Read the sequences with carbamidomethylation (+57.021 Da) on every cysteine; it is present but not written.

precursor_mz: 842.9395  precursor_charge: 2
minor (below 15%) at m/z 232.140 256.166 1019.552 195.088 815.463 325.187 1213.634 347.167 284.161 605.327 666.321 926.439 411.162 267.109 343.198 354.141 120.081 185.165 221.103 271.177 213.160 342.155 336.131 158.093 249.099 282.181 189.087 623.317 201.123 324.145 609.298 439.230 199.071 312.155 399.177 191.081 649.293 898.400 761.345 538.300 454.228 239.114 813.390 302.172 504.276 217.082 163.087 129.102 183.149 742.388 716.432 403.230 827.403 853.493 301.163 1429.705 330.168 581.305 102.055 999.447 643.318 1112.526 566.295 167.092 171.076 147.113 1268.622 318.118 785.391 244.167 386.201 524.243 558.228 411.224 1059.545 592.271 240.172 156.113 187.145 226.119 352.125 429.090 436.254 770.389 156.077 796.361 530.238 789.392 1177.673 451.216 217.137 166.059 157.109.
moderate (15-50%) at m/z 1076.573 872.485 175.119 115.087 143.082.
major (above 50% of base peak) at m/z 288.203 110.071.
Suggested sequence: [+43.0058]-VLSEHGFGPITTDIR, probability 0.99
Chemical formula: C74H117N21O24 | Calculated monoisotopic mass: 1683.8580 Da | Precursor error: +3.8 ppm | Matched intensity: 77% | Cleavages seen: 13 of 14 | Protein's organism: Homo sapiens | Observed mass: 1683.864 Da
Ion assignments: 102.055 immonium E | 110.071 immonium H | 115.087 a1 | 120.081 immonium F | 143.082 b1 | 157.109 y1-18 | 158.093 y1-17 | 167.092 int. HG-28 | 175.119 y1 | 189.087 int. SE-28 | 195.088 int. HG | 199.071 int. SE-18 | 201.123 int. LS | 217.082 int. SE | 239.114 int. EH-28 | 249.099 int. EH-18 | 256.166 b2 | 267.109 int. EH | 271.177 y2-17 | 288.203 y2 | 312.155 int. LSE-18 | 325.187 b3-18 | 330.168 int. LSE | 336.131 int. SEH-18 | 342.155 int. HGF | 343.198 b3 | 354.141 int. SEH | 386.201 y3-17 | 399.177 int. HGFG | 403.230 y3 | 411.162 int. SEHG | 454.228 b4-18 | 504.276 y4 | 581.305 a5 | 605.327 y5 | 609.298 b5 | 666.321 b6 | 785.391 a7 | 813.390 b7 | 815.463 y7 | 872.485 y8 | 1019.552 y9 | 1059.545 y10-17 | 1076.573 y10 | 1213.634 y11 | 1429.705 y13

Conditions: Species: Homo sapiens. The sample: clinical group: histologically normal; time: adult; material: monocytes; extract: basic reversed-phase peptide fractionation; method: basic reversed-phase fractionation, LTQ Orbitrap Velos; fraction: 22. Protease used: trypsin. Fragmentation type: HCD.